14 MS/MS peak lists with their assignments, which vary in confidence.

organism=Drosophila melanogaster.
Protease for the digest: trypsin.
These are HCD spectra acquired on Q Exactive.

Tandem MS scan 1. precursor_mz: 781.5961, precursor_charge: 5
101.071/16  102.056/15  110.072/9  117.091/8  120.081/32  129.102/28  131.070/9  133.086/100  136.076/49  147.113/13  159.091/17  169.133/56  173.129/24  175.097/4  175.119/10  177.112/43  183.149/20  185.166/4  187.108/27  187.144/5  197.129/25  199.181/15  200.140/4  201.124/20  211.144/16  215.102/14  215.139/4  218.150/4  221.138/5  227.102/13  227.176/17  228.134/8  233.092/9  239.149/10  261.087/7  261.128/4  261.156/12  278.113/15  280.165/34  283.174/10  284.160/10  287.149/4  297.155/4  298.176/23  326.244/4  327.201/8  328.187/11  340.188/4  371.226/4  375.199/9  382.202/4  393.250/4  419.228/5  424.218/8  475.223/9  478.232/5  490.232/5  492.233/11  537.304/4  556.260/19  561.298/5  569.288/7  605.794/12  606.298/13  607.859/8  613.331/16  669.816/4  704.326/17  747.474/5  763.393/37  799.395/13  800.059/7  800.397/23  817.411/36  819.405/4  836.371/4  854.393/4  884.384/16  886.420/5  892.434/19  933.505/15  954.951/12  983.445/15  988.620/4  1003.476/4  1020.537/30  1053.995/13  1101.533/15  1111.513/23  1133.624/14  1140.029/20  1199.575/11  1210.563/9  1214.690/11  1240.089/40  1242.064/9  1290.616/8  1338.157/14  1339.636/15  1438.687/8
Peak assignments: -
Peptide: unknown

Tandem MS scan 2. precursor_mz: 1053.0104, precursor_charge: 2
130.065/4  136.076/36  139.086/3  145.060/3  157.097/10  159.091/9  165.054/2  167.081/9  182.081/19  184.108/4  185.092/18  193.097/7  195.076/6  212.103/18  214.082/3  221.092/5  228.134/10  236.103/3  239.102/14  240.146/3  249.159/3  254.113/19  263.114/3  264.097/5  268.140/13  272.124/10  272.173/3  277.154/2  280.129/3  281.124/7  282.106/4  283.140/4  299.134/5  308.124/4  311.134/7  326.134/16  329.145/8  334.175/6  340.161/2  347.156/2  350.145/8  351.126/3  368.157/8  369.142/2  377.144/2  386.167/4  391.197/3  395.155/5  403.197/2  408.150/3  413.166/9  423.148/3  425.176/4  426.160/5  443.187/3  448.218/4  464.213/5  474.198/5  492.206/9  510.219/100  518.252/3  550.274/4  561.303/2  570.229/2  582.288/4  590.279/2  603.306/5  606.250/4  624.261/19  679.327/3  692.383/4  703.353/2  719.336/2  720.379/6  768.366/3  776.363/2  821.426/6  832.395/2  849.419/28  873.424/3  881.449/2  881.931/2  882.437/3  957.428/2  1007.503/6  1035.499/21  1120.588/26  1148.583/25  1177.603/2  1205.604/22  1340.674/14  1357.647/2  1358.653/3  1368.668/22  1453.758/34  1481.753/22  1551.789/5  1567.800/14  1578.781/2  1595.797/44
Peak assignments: -
Peptide: none found

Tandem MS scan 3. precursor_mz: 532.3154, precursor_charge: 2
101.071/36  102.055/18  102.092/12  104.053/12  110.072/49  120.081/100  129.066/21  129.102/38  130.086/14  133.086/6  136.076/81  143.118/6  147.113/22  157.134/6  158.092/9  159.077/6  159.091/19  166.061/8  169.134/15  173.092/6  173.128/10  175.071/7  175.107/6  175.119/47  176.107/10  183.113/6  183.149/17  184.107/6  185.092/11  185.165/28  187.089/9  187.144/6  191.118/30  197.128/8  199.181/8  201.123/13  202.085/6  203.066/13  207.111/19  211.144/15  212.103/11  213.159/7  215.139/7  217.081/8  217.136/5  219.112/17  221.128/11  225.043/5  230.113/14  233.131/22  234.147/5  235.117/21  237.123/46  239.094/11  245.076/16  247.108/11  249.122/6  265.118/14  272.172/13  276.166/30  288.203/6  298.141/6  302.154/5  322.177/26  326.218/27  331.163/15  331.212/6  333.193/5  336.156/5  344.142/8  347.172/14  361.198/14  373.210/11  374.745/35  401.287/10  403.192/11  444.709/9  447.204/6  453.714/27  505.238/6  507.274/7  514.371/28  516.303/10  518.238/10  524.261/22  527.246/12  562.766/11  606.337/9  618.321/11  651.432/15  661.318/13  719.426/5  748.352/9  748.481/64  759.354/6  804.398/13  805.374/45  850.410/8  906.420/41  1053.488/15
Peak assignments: 175.119 is y1 +R; 288.203 is y2 +L; 401.287 is y3 +I; 514.371 is y4 +L; 651.432 is y5 +H; 326.218 is y5++; 748.481 is y6 +P; 374.745 is y6++; 203.066 is b2 +DS; 158.092 is y1-NH3; 298.141 is b3-H2O; 175.071 is a2; 110.072 is imm(H)
Peptide: DSLPHLILR [0.98]
Order not fixed by the main ion series: D1-S2

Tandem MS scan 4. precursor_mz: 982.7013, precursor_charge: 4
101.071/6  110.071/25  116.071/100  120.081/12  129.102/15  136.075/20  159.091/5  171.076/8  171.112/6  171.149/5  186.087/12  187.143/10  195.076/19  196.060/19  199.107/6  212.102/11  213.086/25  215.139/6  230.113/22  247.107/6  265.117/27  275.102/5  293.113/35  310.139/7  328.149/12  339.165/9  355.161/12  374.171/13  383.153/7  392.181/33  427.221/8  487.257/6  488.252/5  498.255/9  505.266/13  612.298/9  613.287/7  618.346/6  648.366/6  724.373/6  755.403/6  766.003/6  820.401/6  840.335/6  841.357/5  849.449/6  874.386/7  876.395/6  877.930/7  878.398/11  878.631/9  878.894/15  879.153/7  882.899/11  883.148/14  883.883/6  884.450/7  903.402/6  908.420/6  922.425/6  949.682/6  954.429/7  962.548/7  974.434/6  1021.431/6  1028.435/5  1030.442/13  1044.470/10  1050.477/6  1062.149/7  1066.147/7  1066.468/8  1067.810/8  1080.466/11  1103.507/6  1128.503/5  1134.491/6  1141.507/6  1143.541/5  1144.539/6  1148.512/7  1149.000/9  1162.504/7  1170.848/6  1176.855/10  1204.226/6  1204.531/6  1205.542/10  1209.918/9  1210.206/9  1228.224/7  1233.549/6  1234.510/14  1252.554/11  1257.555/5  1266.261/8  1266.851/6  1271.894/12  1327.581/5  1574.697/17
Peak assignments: 116.071 is y1 +P; 230.113 is y2 +N; 1050.477 is y10; 293.113 is b2 +EY; 392.181 is b3 +V; 505.266 is b4 +L; 618.346 is b5 +L; 755.403 is b6 +H; 884.450 is b7 +E; 1030.442 is b17++; 1148.512 is b19++ +VH; 766.003 is b19+++; 1067.810 is b27+++; 1176.855 is b30+++ +PTE; 1233.549 is b32+++ +VA; 212.102 is y2-H2O; 213.086 is y2-NH3; 612.298 is y6-H2O; 613.287 is y6-NH3; 275.102 is b2-H2O; 374.171 is b3-H2O; 487.257 is b4-H2O; 1021.431 is b17-H2O++; 265.117 is a2; 171.112 is int. VA; 186.087 is int. AN; 199.107 is int. PT; 310.139 is int. PTE-H2O; 328.149 is int. PTE; 427.221 is int. PTEV; 498.255 is int. PTEVA; 101.071 is imm(Q); 110.071 is imm(H); 136.075 is imm(Y)
Peptide: EYVLLHENSKEDQEDDDVHIKDEPHDAPTEVANP [0.90]
Order not fixed by the main ion series: E1-Y2, N8-D17, V18-H19, I20-P24, H25-A27, P28-E30, V31-A32

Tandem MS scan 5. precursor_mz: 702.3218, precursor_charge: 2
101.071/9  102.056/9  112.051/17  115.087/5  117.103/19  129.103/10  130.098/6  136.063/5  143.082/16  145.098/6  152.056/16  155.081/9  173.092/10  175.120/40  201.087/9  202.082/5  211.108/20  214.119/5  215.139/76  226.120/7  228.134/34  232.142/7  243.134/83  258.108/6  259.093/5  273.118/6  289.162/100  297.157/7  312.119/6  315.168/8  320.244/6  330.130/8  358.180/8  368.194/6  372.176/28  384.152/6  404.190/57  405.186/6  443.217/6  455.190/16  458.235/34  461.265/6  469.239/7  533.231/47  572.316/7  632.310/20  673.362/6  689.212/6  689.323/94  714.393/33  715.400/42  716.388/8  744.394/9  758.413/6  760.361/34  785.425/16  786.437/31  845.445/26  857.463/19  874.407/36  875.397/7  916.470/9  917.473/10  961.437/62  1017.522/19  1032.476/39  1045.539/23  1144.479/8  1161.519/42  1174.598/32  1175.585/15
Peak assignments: -
Peptide: no reliable match

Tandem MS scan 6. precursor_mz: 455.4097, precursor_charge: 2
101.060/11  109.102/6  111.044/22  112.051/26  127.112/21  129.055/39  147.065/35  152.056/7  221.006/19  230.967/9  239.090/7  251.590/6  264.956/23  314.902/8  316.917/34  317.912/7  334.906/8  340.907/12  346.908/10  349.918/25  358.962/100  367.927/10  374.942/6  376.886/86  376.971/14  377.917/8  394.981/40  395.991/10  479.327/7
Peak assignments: -
Peptide: unassigned

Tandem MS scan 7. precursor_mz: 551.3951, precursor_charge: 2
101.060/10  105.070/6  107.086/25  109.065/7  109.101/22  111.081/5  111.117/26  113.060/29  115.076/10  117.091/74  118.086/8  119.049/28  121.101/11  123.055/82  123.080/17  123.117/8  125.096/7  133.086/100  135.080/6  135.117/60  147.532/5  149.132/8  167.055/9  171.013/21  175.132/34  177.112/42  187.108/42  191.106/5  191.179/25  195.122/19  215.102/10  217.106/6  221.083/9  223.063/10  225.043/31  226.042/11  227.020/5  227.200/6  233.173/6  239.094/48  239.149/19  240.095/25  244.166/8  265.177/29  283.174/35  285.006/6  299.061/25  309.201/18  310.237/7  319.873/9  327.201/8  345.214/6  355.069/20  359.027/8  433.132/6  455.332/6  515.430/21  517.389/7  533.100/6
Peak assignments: -
Peptide: unidentified

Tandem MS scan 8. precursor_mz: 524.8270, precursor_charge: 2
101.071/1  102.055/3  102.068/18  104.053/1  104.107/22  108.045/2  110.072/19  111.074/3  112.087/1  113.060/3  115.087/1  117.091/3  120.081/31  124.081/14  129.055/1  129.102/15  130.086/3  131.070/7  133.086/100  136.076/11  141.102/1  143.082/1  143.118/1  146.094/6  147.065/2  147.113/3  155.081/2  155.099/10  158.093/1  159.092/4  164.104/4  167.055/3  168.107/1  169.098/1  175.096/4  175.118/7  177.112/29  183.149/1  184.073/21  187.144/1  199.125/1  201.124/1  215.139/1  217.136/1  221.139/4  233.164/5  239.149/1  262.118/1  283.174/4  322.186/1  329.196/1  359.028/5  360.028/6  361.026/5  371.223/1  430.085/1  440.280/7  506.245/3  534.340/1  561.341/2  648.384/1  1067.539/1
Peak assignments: -
Peptide: no peptide assigned

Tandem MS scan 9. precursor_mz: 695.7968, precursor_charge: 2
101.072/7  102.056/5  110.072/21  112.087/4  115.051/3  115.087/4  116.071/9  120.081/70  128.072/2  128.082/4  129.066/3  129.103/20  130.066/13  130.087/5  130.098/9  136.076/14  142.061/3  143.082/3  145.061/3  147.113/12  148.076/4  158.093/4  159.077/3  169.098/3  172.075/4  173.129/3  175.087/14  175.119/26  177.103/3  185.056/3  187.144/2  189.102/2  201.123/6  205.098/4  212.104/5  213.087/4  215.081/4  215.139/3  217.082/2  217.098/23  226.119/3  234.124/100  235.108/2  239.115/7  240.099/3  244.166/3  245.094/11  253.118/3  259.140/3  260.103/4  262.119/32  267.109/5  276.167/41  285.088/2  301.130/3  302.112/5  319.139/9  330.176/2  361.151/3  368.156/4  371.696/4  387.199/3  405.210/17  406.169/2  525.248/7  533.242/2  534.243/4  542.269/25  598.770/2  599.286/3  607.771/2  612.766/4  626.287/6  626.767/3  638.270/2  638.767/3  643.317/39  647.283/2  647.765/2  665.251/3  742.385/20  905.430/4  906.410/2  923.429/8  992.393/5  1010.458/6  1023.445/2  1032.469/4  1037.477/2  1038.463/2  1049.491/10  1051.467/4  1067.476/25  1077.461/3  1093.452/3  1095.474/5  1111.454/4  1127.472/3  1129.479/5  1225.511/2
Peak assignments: -
Peptide: unassigned

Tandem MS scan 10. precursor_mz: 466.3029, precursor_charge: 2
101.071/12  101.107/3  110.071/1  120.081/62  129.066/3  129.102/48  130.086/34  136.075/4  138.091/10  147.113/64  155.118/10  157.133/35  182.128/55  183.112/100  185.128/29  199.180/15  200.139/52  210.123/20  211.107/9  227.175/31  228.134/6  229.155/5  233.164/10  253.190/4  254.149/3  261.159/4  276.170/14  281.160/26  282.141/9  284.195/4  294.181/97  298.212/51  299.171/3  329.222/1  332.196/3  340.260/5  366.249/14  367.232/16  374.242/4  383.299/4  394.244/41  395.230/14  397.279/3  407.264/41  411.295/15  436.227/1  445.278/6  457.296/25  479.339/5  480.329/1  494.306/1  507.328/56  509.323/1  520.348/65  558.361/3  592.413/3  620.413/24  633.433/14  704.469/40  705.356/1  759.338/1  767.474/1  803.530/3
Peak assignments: 147.113 is y1 +K; 261.159 is y2 +N; 374.242 is y3 +I; 445.278 is y4 +A; 227.175 is b2 +LL; 340.260 is b3 +L; 558.361 is b5 +FA; 129.102 is y1-H2O; 130.086 is y1-NH3; 767.474 is b7-H2O; 199.180 is a2; 457.296 is precursor-H2O++; 299.171 is int. AIN; 332.196 is int. LFA; 101.107 is imm(K); 120.081 is imm(F)
Peptide: LLLFAINK [0.85]
Order not fixed by the main ion series: none

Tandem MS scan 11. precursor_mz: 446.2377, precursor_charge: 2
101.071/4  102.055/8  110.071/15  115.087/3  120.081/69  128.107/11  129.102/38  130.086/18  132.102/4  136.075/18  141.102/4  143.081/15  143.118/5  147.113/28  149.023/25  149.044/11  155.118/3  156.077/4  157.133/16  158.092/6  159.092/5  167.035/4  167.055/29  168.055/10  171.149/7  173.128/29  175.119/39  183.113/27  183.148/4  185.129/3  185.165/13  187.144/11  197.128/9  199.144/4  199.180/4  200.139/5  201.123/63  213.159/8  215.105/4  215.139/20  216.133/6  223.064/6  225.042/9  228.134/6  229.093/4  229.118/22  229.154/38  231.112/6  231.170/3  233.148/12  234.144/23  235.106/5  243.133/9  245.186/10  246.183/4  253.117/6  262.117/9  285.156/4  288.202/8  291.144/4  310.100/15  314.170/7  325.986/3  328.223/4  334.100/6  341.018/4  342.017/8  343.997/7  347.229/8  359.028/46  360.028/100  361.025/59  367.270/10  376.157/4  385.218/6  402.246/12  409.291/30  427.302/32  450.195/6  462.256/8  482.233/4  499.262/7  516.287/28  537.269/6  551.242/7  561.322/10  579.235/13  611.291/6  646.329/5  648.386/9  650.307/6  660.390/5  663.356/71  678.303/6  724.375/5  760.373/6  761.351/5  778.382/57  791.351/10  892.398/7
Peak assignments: 175.119 is y1 +R; 288.202 is y2 +L; 402.246 is y3 +N; 516.287 is y4 +N; 663.356 is y5 +F; 778.382 is y6 +D; 229.118 is b2 +LD; 158.092 is y1-NH3; 385.218 is y3-NH3; 499.262 is y4-NH3; 646.329 is y5-NH3; 760.373 is y6-H2O; 761.351 is y6-NH3; 201.123 is a2; 120.081 is imm(F)
Peptide: LDFNNLR [0.98]
Order not fixed by the main ion series: none

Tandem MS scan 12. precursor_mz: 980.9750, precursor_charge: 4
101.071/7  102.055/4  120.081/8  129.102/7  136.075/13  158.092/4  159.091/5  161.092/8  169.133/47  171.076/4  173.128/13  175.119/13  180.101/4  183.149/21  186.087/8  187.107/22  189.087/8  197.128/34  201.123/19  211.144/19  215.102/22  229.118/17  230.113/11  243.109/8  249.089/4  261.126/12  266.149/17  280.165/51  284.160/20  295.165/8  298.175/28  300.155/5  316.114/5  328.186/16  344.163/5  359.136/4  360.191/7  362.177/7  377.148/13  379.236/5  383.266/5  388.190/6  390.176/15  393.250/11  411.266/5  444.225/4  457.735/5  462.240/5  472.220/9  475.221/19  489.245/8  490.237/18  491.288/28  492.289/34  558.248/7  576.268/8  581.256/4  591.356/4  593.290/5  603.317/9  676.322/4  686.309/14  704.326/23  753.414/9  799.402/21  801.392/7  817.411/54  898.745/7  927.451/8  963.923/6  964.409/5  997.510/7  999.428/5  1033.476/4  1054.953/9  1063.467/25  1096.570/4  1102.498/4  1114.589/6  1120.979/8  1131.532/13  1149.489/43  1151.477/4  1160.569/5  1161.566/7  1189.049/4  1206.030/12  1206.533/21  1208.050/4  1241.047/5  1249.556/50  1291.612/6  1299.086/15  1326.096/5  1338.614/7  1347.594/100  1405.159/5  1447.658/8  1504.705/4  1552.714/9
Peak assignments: -
Peptide: unidentified

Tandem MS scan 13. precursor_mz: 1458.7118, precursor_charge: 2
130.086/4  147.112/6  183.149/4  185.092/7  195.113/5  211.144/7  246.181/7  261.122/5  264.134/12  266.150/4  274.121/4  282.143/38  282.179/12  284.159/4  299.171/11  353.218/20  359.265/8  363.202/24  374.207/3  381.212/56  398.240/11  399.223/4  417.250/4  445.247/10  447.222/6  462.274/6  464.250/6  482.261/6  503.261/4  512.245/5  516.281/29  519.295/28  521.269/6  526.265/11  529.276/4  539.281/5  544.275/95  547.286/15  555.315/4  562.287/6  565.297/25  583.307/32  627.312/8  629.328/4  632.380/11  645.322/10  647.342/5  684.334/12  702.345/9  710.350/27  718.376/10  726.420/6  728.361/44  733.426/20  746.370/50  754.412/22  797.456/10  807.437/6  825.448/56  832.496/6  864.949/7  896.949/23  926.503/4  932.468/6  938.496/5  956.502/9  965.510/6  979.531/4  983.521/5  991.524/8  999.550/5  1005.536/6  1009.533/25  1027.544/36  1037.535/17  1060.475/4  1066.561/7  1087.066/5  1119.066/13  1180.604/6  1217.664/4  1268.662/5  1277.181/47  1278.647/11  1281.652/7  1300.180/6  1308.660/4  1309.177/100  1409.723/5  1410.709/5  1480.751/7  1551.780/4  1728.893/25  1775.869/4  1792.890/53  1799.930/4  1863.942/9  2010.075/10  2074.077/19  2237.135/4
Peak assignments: -
Peptide: unidentified

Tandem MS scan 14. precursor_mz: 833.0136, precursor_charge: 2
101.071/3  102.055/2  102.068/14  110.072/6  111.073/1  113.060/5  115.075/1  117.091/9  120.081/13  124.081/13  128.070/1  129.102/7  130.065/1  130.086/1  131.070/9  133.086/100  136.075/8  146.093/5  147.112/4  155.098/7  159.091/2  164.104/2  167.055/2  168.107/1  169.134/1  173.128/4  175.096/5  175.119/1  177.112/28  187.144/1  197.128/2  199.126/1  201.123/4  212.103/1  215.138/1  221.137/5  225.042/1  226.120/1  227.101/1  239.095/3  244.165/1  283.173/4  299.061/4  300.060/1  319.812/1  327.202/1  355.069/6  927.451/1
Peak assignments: -
Peptide: no reliable match